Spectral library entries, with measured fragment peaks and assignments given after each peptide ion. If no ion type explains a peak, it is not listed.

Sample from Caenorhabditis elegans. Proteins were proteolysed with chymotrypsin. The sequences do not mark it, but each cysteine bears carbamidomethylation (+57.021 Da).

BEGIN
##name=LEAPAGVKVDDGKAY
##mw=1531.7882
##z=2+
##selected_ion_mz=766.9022
Mass | I(rel) | Ion
182.082 | 167 | y1
215.140 | 549 | a2
226.119 | 168 | internal-PAG
243.134 | 999 | b2
253.119 | 118 | y2
314.172 | 161 | b3
325.188 | 205 | internal-PAGV
438.236 | 88 | y4
453.283 | 90 | internal-PAGVK
458.226 | 67 | internal-KVDD
552.352 | 76 | internal-PAGVKV
895.454 | 136 | y8
1051.544 | 99 | y10
1122.582 | 93 | y11
1219.634 | 358 | y12
1290.671 | 109 | y13
END
Conf.: very strong, 99%